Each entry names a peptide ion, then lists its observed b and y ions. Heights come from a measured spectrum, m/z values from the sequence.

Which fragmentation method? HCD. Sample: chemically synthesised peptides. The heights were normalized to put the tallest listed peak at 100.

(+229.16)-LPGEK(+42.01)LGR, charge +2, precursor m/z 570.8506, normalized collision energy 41
175.119 <19> [y1]
232.140 <5> [y2]
343.254 <46> [b1]
345.224 <5> [y3]
398.742 <2> [b5++]
399.727 <8> [y7++]
497.328 <4> [b3]
515.330 <17> [y4]
626.371 <13> [b4]
644.373 <2> [y5]
701.394 <10> [y6]
796.477 <15> [b5]
798.447 <100> [y7]
909.561 <2> [b6]

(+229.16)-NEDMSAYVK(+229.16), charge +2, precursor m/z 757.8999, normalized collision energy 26
344.213 <22> [b1]
376.276 <62> [y1]
473.256 <25> [b2]
475.344 <24> [y2]
588.283 <100> [b3]
638.407 <27> [y3]
709.445 <17> [y4]
719.323 <20> [b4]
796.477 <27> [y5]
806.355 <21> [b5]
877.392 <30> [b6]
927.517 <73> [y6]
1040.456 <43> [b7]
1042.544 <26> [y7]
1139.524 <40> [b8]
1171.587 <15> [y8]

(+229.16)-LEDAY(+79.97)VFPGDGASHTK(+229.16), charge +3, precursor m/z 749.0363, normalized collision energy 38
307.695 <23> [y3++]
343.254 <16> [b1]
351.211 <18> [y4++]
376.276 <43> [y1]
386.729 <5> [y5++]
415.240 <35> [y6++]
472.297 <18> [b2]
472.754 <11> [y7++]
477.323 <90> [y2]
501.264 <10> [y8++]
549.791 <100> [y9++]
587.324 <46> [b3]
614.382 <32> [y3]
623.325 <12> [y10++]
658.361 <61> [b4]
701.414 <33> [y4]
772.451 <6> [y5]
829.473 <17> [y6]
901.391 <72> [b5]
944.500 <7> [y7]
1000.459 <52> [b6]
1098.574 <32> [y9]
1147.527 <35> [b7]
1245.642 <4> [y10]
1416.629 <3> [b10]
1544.687 <1> [b12]

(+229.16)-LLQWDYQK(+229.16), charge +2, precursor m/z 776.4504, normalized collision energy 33
343.254 <100> [b1]
376.276 <48> [y1]
456.338 <65> [b2]
504.334 <24> [y2]
584.397 <58> [b3]
667.398 <84> [y3]
770.476 <15> [b4]
782.425 <33> [y4]
885.503 <50> [b5]
968.504 <27> [y5]
1048.567 <6> [b6]
1096.562 <17> [y6]
1176.625 <6> [b7]
1209.646 <19> [y7]

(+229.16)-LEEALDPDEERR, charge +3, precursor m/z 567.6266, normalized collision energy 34
166.114 <6> [y2++]
175.119 <3> [y1]
230.635 <3> [y3++]
295.156 <15> [y4++]
331.220 <2> [y2]
343.254 <2> [b1]
352.670 <1> [y5++]
401.196 <100> [y6++]
472.297 <2> [b2]
601.339 <3> [b3]
672.377 <4> [b4]
801.385 <1> [y6]
900.488 <14> [b6]